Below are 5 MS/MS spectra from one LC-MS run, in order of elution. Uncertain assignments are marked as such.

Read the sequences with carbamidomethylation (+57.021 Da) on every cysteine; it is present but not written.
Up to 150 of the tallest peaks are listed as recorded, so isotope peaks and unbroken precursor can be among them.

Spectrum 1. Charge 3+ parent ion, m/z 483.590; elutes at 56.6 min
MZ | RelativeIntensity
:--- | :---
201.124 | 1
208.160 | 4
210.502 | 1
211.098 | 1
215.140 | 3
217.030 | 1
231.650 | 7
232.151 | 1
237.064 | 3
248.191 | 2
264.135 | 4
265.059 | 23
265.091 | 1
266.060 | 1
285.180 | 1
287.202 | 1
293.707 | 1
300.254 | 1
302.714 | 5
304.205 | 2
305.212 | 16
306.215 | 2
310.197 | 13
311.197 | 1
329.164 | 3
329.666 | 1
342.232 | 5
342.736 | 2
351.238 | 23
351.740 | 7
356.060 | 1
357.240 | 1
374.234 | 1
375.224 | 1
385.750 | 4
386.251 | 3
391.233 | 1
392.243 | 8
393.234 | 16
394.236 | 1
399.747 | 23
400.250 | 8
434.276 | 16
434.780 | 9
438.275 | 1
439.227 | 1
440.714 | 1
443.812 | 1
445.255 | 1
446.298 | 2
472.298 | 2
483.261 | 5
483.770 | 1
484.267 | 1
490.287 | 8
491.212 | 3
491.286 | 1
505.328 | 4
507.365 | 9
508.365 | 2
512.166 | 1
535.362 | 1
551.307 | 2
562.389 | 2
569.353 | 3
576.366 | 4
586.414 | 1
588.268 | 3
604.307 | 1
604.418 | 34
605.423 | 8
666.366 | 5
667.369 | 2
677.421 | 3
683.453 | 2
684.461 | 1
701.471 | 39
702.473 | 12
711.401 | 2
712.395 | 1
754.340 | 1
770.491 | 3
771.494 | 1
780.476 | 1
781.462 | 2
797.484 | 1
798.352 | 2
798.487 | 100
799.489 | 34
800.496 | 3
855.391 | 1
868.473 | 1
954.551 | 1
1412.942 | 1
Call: R(+6)FT(ph)PPSTALSPGK(+4)
Match confidence: near certain
Bonds covered: 9 of 12
Taxon: Homo sapiens
Ions assigned:
m/z 208.16: y2
m/z 305.21: y3
m/z 392.24: y4
m/z 505.33: y5
m/z 576.37: y6
m/z 677.42: y7
m/z 310.20: b2
m/z 491.21: b3
m/z 588.27: b4
m/z 287.20: y3-18
m/z 374.23: y4-18
m/z 393.23: b3-98
m/z 490.29: b4-98
m/z 754.34: b6-18
m/z 855.39: b7-18
m/z 306.22: y3 isotope
m/z 394.24: b3-98 isotope
m/z 491.29: b4-98 isotope

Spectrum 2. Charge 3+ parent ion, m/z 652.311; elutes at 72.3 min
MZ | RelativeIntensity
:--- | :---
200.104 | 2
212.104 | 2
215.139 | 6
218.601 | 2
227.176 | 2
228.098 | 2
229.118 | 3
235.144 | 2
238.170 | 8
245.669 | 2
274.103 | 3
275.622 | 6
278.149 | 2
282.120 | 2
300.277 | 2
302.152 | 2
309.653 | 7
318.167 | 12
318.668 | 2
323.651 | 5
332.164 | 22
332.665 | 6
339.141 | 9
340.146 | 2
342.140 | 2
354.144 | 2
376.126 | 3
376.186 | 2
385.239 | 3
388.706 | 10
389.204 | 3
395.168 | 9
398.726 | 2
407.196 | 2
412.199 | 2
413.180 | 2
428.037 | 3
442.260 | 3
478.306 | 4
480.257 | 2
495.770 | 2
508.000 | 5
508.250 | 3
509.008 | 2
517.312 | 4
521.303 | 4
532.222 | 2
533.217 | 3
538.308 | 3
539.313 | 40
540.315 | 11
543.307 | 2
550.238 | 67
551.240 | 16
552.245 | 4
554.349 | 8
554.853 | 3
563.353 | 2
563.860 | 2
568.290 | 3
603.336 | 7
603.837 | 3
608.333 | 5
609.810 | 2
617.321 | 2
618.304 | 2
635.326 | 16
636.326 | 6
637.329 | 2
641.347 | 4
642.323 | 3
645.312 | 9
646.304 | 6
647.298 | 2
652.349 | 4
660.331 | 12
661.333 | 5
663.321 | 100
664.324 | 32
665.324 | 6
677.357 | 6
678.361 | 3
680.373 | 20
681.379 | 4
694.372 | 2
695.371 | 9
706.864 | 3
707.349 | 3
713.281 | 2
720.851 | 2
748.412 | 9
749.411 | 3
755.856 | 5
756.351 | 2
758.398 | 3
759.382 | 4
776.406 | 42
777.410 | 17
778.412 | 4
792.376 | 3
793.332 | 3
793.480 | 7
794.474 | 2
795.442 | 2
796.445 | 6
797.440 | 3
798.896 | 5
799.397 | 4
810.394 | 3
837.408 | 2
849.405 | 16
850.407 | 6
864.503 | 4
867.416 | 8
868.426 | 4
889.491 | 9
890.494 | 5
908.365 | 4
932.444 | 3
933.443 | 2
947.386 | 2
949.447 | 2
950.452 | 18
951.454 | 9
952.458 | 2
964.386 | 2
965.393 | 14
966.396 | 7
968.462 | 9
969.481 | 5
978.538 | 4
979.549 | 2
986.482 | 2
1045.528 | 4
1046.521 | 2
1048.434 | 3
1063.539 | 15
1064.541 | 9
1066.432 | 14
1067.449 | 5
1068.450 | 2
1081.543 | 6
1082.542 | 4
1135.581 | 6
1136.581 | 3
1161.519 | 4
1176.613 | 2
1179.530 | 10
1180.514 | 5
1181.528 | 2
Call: HGSGPNIILTGDSS(ph)PGFSK(+4)
Match confidence: very likely
Runners-up: HGSGPNIILTGDS(ph)SPGFSK(+4) (long shot)
The fragments leave the site open.
Bonds covered: 13 of 18
Taxon: Homo sapiens
Ions assigned for the leading candidate:
m/z 238.17: y2
m/z 385.24: y3
m/z 442.26: y4
m/z 539.31: y5
m/z 908.37: y8
m/z 965.39: y9
m/z 1066.43: y10
m/z 1179.53: y11
m/z 837.41: y16^2
m/z 282.12: b3
m/z 339.14: b4
m/z 218.60: b5^2
m/z 550.24: b6
m/z 275.62: b6^2
m/z 663.32: b7
m/z 332.16: b7^2
m/z 776.41: b8
m/z 388.71: b8^2
m/z 889.49: b9
m/z 495.77: b10^2
m/z 521.30: y5-18
m/z 608.33: y6-98
m/z 695.37: y7-98
m/z 810.39: y8-98
m/z 867.42: y9-98
m/z 947.39: y9-18
m/z 968.46: y10-98
m/z 1048.43: y10-18
m/z 1081.54: y11-98
m/z 1161.52: y11-18
m/z 532.22: b6-18
m/z 645.31: b7-18
m/z 323.65: b7-17^2
m/z 758.40: b8-18
m/z 759.38: b8-17
m/z 635.33: a7
m/z 748.41: a8
m/z 646.30: p-18^3
m/z 212.10: int. PN
m/z 215.14: int. LT
m/z 227.18: int. II
m/z 274.10: int. TGD
m/z 302.15: int. PGF
m/z 332.67: b7^2 isotope
m/z 340.15: b4 isotope
m/z 389.20: b8^2 isotope
m/z 540.32: y5 isotope
m/z 551.24: b6 isotope
m/z 552.25: b6 2nd isotope
m/z 636.33: a7 isotope
m/z 637.33: a7 2nd isotope
m/z 664.32: b7 isotope
m/z 665.32: b7 2nd isotope
m/z 749.41: a8 isotope
m/z 777.41: b8 isotope
m/z 778.41: b8 2nd isotope
m/z 868.43: y9-98 isotope
m/z 890.49: b9 isotope
m/z 966.40: y9 isotope
m/z 1082.54: y11-98 isotope

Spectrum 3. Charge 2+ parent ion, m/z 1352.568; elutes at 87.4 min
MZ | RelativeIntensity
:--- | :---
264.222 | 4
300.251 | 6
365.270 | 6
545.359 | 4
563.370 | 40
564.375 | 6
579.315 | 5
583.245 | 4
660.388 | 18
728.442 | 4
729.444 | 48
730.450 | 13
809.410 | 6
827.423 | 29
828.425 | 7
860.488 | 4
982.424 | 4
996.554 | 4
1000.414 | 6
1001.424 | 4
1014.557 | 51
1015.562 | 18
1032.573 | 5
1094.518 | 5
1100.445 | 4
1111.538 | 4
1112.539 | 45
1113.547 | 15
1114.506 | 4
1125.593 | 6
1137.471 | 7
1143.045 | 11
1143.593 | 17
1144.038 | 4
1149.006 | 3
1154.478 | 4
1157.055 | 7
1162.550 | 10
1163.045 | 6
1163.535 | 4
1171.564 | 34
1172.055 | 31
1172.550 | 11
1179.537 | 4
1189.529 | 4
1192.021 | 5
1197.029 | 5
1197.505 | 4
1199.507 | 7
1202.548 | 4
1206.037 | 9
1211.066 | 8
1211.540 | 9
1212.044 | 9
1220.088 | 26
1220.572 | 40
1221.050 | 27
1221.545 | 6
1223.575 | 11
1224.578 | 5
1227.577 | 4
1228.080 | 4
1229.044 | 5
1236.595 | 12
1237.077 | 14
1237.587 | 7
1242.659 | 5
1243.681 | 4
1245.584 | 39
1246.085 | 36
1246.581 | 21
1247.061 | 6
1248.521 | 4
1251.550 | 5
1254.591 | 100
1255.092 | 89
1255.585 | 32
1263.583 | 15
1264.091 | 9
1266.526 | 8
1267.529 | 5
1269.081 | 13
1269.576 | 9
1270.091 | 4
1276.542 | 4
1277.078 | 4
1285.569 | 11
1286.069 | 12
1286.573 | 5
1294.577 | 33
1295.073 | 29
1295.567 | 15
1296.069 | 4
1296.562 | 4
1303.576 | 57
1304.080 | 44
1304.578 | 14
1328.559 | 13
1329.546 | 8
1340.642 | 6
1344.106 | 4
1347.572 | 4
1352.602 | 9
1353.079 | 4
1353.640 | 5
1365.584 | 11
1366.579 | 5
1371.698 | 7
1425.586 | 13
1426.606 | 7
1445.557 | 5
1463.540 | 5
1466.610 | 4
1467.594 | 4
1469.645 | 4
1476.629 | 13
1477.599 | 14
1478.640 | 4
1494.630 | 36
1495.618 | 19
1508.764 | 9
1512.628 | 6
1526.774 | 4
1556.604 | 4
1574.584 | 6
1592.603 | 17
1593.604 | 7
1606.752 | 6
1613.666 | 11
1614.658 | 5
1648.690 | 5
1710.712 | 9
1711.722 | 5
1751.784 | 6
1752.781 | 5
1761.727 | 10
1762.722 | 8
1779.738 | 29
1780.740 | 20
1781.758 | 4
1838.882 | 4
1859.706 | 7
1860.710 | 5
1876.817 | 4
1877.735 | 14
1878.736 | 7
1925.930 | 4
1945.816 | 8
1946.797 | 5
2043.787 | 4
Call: S(ph)PGSGSQSSGWHEVEPGMPS(ph)PTTLK(+4)
Match confidence: near certain
Bonds covered: 8 of 24
Taxon: Homo sapiens
Ions assigned:
m/z 264.22: y2
m/z 365.27: y3
m/z 563.37: y5
m/z 827.42: y7
m/z 1112.54: y10
m/z 1340.64: y12
m/z 1606.75: y14
m/z 1269.08: y24^2
m/z 1592.60: b15
m/z 1877.74: b18
m/z 545.36: y5-18
m/z 729.44: y7-98
m/z 809.41: y7-18
m/z 860.49: y8-98
m/z 1014.56: y10-98
m/z 1094.52: y10-18
m/z 1143.59: y11-98
m/z 1223.58: y11-18
m/z 1508.76: y14-98
m/z 1925.93: y18-98
m/z 1143.05: y22-98^2
m/z 1171.56: y23-98^2
m/z 1211.54: y23-18^2
m/z 1220.09: y24-98^2
m/z 583.25: b7-98
m/z 1000.41: b11-98
m/z 1137.47: b12-98
m/z 1266.53: b13-98
m/z 1365.58: b14-98
m/z 1445.56: b14-18
m/z 1494.63: b15-98
m/z 1574.58: b15-18
m/z 1648.69: b17-98
m/z 1779.74: b18-98
m/z 1859.71: b18-18
m/z 2043.79: b20-98
m/z 1303.58: p-98^2
m/z 564.38: y5 isotope
m/z 730.45: y7-98 isotope
m/z 828.43: y7 isotope
m/z 1001.42: b11-98 isotope
m/z 1015.56: y10-98 isotope
m/z 1113.55: y10 isotope
m/z 1172.06: y23-98^2 isotope
m/z 1172.55: y23-98^2 2nd isotope
m/z 1212.04: y23-18^2 isotope
m/z 1224.58: y11-18 isotope
m/z 1267.53: b13-98 isotope
m/z 1269.58: y24^2 isotope
m/z 1304.08: p-98^2 isotope
m/z 1304.58: p-98^2 2nd isotope
m/z 1366.58: b14-98 isotope
m/z 1593.60: b15 isotope
m/z 1780.74: b18-98 isotope
m/z 1781.76: b18-98 2nd isotope
m/z 1860.71: b18-18 isotope
m/z 1878.74: b18 isotope

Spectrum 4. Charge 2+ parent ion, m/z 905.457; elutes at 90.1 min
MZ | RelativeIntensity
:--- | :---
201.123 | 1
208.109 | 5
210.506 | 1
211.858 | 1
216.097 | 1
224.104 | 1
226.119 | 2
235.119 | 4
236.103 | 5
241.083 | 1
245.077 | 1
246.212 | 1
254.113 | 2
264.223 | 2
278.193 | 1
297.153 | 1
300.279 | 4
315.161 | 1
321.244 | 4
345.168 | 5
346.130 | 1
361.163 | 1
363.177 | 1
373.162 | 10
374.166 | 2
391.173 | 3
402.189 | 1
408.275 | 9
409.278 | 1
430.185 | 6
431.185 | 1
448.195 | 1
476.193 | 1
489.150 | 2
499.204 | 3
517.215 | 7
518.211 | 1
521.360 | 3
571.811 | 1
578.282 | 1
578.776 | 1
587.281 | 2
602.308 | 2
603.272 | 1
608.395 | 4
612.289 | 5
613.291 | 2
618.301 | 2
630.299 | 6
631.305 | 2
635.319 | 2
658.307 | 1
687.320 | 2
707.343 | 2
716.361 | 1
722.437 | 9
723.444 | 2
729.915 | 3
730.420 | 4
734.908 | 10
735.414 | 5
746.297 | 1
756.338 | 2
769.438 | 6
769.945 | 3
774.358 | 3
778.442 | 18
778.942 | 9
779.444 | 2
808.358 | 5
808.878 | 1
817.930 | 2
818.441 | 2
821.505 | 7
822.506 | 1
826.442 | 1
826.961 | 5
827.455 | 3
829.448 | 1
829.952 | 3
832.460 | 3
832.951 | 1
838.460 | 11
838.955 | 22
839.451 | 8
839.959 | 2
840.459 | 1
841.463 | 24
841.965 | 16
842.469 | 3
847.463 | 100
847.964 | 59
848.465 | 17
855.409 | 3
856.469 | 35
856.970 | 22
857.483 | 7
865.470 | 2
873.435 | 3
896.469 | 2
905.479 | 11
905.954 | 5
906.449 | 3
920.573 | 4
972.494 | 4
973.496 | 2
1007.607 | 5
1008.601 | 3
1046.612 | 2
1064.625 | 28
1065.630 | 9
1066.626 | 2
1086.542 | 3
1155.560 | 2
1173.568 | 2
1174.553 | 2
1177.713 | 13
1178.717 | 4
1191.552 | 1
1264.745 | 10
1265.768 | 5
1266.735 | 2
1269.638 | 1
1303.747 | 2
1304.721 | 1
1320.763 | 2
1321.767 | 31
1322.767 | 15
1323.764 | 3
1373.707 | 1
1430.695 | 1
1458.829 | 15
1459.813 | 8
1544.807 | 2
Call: S(ph)SPHGSLGSVVNSLSGLK(+4)
Match confidence: likely
Runners-up: SS(ph)PHGSLGSVVNSLSGLK(+4) (long shot)
The fragments leave the site open.
Taxon: Homo sapiens
Ions assigned for the leading candidate:
m/z 264.22: y2
m/z 321.24: y3
m/z 408.28: y4
m/z 521.36: y5
m/z 608.40: y6
m/z 722.44: y7
m/z 821.51: y8
m/z 920.57: y9
m/z 1007.61: y10
m/z 1064.63: y11
m/z 1177.71: y12
m/z 1264.75: y13
m/z 1321.77: y14
m/z 1458.83: y15
m/z 729.92: y15^2
m/z 778.44: y16^2
m/z 489.15: b4
m/z 246.21: y2-18
m/z 1046.61: y11-18
m/z 1303.75: y14-18
m/z 769.44: y16-18^2
m/z 254.11: b3-98
m/z 391.17: b4-98
m/z 448.20: b5-98
m/z 856.47: p-98^2
m/z 409.28: y4 isotope
m/z 723.44: y7 isotope
m/z 730.42: y15^2 isotope
m/z 769.95: y16-18^2 isotope
m/z 778.94: y16^2 isotope
m/z 779.44: y16^2 2nd isotope
m/z 822.51: y8 isotope
m/z 856.97: p-98^2 isotope
m/z 1065.63: y11 isotope
m/z 1066.63: y11 2nd isotope
m/z 1178.72: y12 isotope
m/z 1322.77: y14 isotope
m/z 1323.76: y14 2nd isotope

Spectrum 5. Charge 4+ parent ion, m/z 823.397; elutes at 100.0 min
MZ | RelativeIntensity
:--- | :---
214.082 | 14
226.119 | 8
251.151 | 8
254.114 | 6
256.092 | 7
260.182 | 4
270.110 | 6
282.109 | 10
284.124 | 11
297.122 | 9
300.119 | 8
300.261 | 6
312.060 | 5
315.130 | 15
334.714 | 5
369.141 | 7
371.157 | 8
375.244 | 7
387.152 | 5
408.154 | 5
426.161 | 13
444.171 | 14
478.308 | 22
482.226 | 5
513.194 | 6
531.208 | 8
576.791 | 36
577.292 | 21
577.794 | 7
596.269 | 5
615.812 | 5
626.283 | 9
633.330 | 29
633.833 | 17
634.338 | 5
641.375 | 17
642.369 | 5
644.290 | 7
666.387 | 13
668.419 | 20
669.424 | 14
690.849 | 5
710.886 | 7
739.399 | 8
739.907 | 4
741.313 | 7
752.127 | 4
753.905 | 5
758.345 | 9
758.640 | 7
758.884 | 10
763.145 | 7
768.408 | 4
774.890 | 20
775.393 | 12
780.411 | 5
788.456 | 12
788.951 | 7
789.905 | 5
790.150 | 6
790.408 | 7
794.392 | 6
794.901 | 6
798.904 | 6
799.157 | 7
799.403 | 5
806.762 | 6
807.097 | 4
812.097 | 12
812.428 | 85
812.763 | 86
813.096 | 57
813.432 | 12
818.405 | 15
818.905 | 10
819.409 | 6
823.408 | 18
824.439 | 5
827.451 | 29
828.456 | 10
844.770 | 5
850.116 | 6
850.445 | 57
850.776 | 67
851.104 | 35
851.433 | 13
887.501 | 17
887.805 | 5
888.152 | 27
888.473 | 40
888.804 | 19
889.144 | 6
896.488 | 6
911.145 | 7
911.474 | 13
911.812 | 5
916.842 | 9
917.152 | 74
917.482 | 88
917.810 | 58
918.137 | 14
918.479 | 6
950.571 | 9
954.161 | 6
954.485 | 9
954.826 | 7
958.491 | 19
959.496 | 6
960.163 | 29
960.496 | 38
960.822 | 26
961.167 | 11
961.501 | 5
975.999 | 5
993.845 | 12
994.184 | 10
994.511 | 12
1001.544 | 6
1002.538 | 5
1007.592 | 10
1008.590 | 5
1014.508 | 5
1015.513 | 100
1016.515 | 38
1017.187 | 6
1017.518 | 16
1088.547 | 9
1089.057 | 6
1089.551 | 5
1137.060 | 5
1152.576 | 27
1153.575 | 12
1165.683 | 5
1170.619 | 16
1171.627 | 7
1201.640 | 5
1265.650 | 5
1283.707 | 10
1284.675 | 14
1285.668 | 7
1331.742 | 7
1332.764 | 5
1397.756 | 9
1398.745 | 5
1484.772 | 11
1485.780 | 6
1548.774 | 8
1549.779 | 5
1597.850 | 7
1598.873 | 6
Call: SGS(ph)TESLNPR(+6)PQTTISPADLHGMWYPTVR(+6)
Match confidence: toss-up
Runners-up: S(ph)GSTESLNPR(+6)PQTTISPADLHGMWYPTVR(+6) (toss-up); SGSTES(ph)LNPR(+6)PQTTISPADLHGMWYPTVR(+6) (long shot)
The fragments leave the site open.
Taxon: Homo sapiens
Ions assigned for the leading candidate:
m/z 478.31: y4
m/z 641.38: y5
m/z 827.45: y6
m/z 958.49: y7
m/z 1015.51: y8
m/z 1152.58: y9
m/z 576.79: y9^2
m/z 1265.65: y10
m/z 633.33: y10^2
m/z 690.85: y11^2
m/z 1548.77: y13
m/z 774.89: y13^2
m/z 818.41: y14^2
m/z 976.00: y17^2
m/z 1088.55: y19^2
m/z 812.43: y21^3
m/z 850.45: y22^3
m/z 917.15: y24^3
m/z 960.16: y25^3
m/z 993.85: y26^3
m/z 312.06: b3
m/z 214.08: b3-98
m/z 315.13: b4-98
m/z 444.17: b5-98
m/z 531.21: b6-98
m/z 644.29: b7-98
m/z 798.90: p-98^4
m/z 226.12: int. PQ
m/z 251.15: int. LH
m/z 260.18: int. PR(+6)
m/z 284.12: int. PAD
m/z 371.16: int. SPAD
m/z 577.29: y9^2 isotope
m/z 577.79: y9^2 2nd isotope
m/z 633.83: y10^2 isotope
m/z 634.34: y10^2 2nd isotope
m/z 775.39: y13^2 isotope
m/z 799.16: p-98^4 isotope
m/z 799.40: p-98^4 2nd isotope
m/z 812.76: y21^3 isotope
m/z 813.10: y21^3 2nd isotope
m/z 813.43: y21^3 3rd isotope
m/z 818.91: y14^2 isotope
m/z 819.41: y14^2 2nd isotope
m/z 828.46: y6 isotope
m/z 850.78: y22^3 isotope
m/z 851.10: y22^3 2nd isotope
m/z 851.43: y22^3 3rd isotope
m/z 917.48: y24^3 isotope
m/z 917.81: y24^3 2nd isotope
m/z 918.14: y24^3 3rd isotope
m/z 959.50: y7 isotope
m/z 960.50: y25^3 isotope
m/z 960.82: y25^3 2nd isotope
m/z 994.18: y26^3 isotope
m/z 994.51: y26^3 2nd isotope
m/z 1016.52: y8 isotope
m/z 1017.52: y8 2nd isotope
m/z 1089.06: y19^2 isotope
m/z 1089.55: y19^2 2nd isotope
m/z 1153.58: y9 isotope
m/z 1549.78: y13 isotope

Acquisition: The specimen is from Homo sapiens. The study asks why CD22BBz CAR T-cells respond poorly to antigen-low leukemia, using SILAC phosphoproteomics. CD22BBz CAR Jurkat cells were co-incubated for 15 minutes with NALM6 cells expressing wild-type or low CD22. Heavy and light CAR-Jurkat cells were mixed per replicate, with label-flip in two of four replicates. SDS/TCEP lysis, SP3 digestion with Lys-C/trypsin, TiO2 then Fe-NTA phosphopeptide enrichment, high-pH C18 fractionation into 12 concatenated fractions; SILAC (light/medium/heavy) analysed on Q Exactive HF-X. Proteins were proteolysed with trypsin. Fragmentation was carried out by HCD, with Q Exactive HF-X as the instrument.